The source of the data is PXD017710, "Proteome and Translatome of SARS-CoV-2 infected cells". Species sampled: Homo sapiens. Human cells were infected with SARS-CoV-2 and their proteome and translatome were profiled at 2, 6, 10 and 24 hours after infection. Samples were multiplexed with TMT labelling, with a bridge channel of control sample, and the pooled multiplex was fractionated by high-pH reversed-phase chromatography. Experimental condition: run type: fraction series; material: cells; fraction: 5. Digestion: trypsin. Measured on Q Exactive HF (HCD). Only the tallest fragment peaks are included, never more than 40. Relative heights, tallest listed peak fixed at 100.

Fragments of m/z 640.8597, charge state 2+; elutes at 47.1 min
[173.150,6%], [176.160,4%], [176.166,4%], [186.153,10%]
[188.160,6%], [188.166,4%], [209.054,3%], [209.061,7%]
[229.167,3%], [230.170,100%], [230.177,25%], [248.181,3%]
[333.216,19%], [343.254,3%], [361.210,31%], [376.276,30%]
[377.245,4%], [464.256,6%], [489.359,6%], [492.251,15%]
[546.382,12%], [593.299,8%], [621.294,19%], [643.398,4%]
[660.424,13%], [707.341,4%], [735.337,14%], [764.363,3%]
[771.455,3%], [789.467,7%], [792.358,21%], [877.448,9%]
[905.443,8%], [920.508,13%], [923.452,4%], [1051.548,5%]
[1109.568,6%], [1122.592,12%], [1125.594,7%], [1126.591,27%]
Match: (tmt)-MMENGIK(tmt)
Certainty: almost certain
PTMs: a TMT 6/10/11-plex tag on the N-terminus and a TMT 6/10/11-plex tag on K7
Formula: C49[13C]8H99N11[15N]2O15S2
Mass error: +1.1 ppm
Matched intensity: 71%
Backbone bonds with an ion: 6 of 6
Precursor neutral mass: 1279.705 Da
Order not shown by the fragments: none
Peak annotations: tag ion 230.17, a1 333.22, b1 361.21, y1 376.28, a2 464.26, y2 489.36, b2 492.25, y3 546.38, a3 593.30, b3 621.29, y4-NH3 643.40, y4 660.42, a4 707.34, b4 735.34, a5 764.36, y5-H2O 771.46, y5 789.47, b5 792.36, a6 877.45, b6 905.44, y6 920.51